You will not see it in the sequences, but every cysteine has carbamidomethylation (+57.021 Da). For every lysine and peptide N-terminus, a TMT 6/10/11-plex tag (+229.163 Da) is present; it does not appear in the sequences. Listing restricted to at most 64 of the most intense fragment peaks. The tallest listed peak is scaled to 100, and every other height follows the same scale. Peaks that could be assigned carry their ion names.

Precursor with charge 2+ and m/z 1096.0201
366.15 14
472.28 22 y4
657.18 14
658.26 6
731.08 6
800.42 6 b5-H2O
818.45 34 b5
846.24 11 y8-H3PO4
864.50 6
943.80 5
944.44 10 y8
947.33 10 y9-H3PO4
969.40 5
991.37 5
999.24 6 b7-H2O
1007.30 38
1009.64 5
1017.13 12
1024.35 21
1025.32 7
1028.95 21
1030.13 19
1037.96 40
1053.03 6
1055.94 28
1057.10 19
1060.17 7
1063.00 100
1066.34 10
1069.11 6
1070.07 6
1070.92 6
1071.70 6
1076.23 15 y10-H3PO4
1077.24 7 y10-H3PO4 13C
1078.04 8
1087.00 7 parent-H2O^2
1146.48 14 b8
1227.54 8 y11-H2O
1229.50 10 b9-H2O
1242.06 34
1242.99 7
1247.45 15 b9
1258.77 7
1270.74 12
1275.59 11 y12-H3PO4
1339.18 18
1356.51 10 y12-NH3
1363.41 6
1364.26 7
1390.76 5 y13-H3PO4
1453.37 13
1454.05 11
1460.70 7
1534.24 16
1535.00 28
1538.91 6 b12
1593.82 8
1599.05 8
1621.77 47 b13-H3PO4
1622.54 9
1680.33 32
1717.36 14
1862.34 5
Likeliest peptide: LSSWDQAETPGHT[Phospho]PSLR (highly likely, 85%)
Theoretical neutral mass: 2190.0310 Da
Precursor error: -2.4 ppm
Share of listed intensity explained: 28%
Cleavages seen: 5 of 16
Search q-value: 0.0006
Order not shown by the fragments: L1-D5, Q6-E8, P10-H12, P14-R17

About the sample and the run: Species of origin: Homo sapiens. Sample details: strain: HEK293T; material: cells; extract: phosphopeptide enrichment (Fe-NTA); fraction: 6. enzyme=trypsin. Setup: Orbitrap Fusion Lumos, CID. Fragment masses are of low resolution, good to about 0.5 m/z.